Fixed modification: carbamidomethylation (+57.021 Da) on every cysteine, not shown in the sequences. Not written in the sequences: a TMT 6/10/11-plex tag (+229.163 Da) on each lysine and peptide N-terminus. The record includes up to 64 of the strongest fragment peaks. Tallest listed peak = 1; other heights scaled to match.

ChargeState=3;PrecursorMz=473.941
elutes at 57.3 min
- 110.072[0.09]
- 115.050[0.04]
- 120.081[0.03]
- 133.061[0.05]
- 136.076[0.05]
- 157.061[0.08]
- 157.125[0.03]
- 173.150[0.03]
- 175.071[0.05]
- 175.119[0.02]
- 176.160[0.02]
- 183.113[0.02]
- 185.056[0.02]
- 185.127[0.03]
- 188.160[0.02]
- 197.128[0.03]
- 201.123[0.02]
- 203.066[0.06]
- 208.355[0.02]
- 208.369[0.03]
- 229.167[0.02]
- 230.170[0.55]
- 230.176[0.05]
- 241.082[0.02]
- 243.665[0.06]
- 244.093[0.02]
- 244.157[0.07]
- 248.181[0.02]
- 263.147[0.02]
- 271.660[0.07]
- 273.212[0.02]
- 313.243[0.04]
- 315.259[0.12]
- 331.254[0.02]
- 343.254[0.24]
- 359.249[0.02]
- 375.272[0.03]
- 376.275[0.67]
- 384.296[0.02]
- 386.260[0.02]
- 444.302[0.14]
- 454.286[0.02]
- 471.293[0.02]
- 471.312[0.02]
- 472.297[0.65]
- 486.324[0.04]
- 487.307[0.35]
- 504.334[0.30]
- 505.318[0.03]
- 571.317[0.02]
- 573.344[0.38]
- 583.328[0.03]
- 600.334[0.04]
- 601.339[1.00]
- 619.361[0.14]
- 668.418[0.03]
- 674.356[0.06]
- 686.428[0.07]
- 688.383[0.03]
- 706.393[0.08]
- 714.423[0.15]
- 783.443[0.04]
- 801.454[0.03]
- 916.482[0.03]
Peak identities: 175.07 [SD-CO internal], 183.11 [LS-H2O internal], 185.06 [SD-H2O internal], 201.12 [LS internal], 203.07 [SD internal], 230.17 [cleaved tag], 244.09 [DQ internal], 244.16 [y2-NH3 2+], 315.26 [a1], 343.25 [b1], 359.25 [y1-NH3], 376.28 [y1], 444.30 [a2], 454.29 [b2-H2O], 472.30 [b2], 486.32 [y2-H2O], 487.31 [y2-NH3], 504.33 [y2], 573.34 [a3], 583.33 [b3-H2O], 601.34 [b3], 619.36 [y3], 686.43 [a4], 688.38 [y4-H2O], 706.39 [y4], 714.42 [b4], 783.44 [b5-H2O], 801.45 [b5], 916.48 [b6]
Top candidate: LEELSDQK [firm]
Chemical formula: C56[13C]8H108N12[15N]2O21; Monoisotopic mass: 1418.8023 Da; Matched intensity: 82%; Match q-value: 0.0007; From protein: Inositol 1,4,5-trisphosphate-gated calcium channel ITPR3 (ITPR3, Q14573); Neutral mass: 1418.801 Da; Order not fixed by the main ion series: none

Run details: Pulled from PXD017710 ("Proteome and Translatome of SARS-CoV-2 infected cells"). Biological source: Homo sapiens. Sample conditions: run type: fraction series; material: cells; fraction: 3. Protease for the digest: trypsin. The mass spectrometer used was Q Exactive HF, with HCD as the fragmentation method.